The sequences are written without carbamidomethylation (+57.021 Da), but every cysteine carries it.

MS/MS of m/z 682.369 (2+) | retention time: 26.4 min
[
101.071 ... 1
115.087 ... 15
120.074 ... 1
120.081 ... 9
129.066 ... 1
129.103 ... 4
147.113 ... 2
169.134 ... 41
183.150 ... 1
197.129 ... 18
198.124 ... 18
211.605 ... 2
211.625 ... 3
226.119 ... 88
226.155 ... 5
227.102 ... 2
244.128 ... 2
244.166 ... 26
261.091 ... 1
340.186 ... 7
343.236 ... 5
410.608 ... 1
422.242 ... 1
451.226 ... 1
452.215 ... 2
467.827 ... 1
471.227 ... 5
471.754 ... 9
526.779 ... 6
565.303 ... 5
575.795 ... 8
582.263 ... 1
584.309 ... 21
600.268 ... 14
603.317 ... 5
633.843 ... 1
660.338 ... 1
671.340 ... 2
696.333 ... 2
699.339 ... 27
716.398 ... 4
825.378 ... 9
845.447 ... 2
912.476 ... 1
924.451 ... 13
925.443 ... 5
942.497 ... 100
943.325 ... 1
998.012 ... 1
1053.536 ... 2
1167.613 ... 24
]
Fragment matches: 147.113 y1, 244.166 y2, 343.236 y3, 603.317 y5, 716.398 y6, 845.447 y7, 942.497 y8, 471.754 y8 2+, 1167.613 y10, 584.309 y10 2+, 633.843 y11 2+, 197.129 b2, 422.242 b4, 129.103 y1-H2O, 226.155 y2-H2O, 1053.536 y9-NH3, 526.779 y9-H2O 2+, 575.795 y10-NH3 2+, 169.134 a2, 198.124 internal-PQ-CO, 226.119 internal-PQ, 227.102 internal-PE, 261.091 internal-ME, 340.186 internal-PEI, 452.215 internal-PQPE, 471.227 internal-PEIM, 565.303 internal-PQPEI, 600.268 internal-PEIME, 699.339 internal-PEIMEV, 101.071 Q immonium
Leading candidate: PVPQPEIMEVPK
Est. probability: 99%
Modified residues: none | Organism: Homo sapiens | Measured neutral mass: 1362.723 Da

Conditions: In terms of species, the sample is from Homo sapiens. The sample: material: breast milk. Fragmentation was done with HCD.